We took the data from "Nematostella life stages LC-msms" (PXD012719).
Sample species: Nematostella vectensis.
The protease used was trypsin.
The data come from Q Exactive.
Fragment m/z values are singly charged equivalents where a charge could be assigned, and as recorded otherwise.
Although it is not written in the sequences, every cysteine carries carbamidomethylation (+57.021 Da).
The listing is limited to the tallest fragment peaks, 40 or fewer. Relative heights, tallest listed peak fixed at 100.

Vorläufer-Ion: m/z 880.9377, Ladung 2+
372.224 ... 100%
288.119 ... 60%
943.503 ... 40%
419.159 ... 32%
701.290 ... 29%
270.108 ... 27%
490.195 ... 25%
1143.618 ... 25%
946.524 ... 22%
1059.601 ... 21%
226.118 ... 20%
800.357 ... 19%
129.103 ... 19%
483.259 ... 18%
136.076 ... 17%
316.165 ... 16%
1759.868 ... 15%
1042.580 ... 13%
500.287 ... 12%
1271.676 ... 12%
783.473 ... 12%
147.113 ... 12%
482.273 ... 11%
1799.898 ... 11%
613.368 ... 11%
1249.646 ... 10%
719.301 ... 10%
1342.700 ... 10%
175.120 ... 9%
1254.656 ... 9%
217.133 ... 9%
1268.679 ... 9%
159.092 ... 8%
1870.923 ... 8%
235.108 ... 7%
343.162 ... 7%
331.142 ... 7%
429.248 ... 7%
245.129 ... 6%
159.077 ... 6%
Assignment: (ac)-TSGMAQTVCGLLQPQK
Confidence: high, 99%
Modified residues: acetylation on the N-terminus
Error: +0.7 ppm
Explained intensity: 74%
Protein's organism: Nematostella vectensis
Fragment annotation:
372.224 ... 100% <y(3)+>
288.119 ... 60% <b(3)+>
943.503 ... 40% <y(8)+>
419.159 ... 32% <b(4)+>
701.290 ... 29% <b(7)-H2O+>
270.108 ... 27% <b(3)-H2O+>
490.195 ... 25% <b(5)+>
1143.618 ... 25% <y(10)+>
946.524 ... 22% <?>
1059.601 ... 21% <?>
226.118 ... 20% <internal QP>
800.357 ... 19% <b(8)-H2O+>
129.103 ... 19% <y(1)-H2O+>
483.259 ... 18% <y(4)-NH3+>
136.076 ... 17% <?>
316.165 ... 16% <?>
1759.868 ... 15% <?>
1042.580 ... 13% <y(9)+>
500.287 ... 12% <y(4)+>
1271.676 ... 12% <y(11)+>
783.473 ... 12% <y(7)+>
147.113 ... 12% <y(1)+>
482.273 ... 11% <y(4)-H2O+>
1799.898 ... 11% <?>
613.368 ... 11% <y(5)+>
1249.646 ... 10% <?>
719.301 ... 10% <b(7)+>
1342.700 ... 10% <y(12)+>
175.120 ... 9% <?>
1254.656 ... 9% <y(11)-NH3+>
217.133 ... 9% <?>
1268.679 ... 9% <?>
159.092 ... 8% <?>
1870.923 ... 8% <?>
235.108 ... 7% <?>
343.162 ... 7% <?>
331.142 ... 7% <internal MAQ>
429.248 ... 7% <?>
245.129 ... 6% <?>
159.077 ... 6% <?>